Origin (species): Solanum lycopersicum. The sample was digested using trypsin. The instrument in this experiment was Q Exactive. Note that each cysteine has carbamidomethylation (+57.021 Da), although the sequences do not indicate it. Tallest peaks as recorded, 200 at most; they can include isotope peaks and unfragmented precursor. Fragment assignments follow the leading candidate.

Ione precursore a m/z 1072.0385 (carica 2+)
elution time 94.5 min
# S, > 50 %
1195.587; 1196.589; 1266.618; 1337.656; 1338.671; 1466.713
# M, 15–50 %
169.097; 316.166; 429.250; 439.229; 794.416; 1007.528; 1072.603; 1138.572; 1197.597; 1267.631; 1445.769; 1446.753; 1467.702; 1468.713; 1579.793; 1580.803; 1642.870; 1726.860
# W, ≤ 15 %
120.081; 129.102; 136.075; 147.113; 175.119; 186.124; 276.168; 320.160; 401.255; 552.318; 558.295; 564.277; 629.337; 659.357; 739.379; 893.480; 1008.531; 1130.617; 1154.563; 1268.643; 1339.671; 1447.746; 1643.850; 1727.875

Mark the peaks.
175.119 y1 | 276.168 y2 | 439.229 y3 | 552.318 y4 | 794.416 y6 | 893.480 y7 | 1007.528 y8 | 1138.572 y9 | 1195.587 y10 | 1266.618 y11 | 1337.656 y12 | 1466.713 y13 | 1579.793 y14 | 1726.860 y15 | 564.277 b5 | 659.357 b6-H2O | 169.097 internal PA | 316.166 internal PAF | 429.250 internal PAFL | 558.295 internal PAFLE | 120.081 imm F | 136.075 imm Y | 1008.531 y8 iso1 | 1196.589 y10 iso1 | 1197.597 y10 iso2 | 1267.631 y11 iso1 | 1268.643 y11 iso2 | 1338.671 y12 iso1 | 1339.671 y12 iso2 | 1580.803 y14 iso1 | 1727.875 y15 iso1

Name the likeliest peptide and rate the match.
FTPAFLEAAGMNVNQLYTR
ID confidence: confident

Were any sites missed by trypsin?
No missed cleavages.

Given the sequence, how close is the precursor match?
Taking 1072.0357 as the calculated m/z, the error equals +2.6 ppm.

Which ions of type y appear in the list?
y1, y2, y3, y4, y6, y7, y8, y9, y10, y11, y12, y13, y14 and y15.

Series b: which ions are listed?
b5.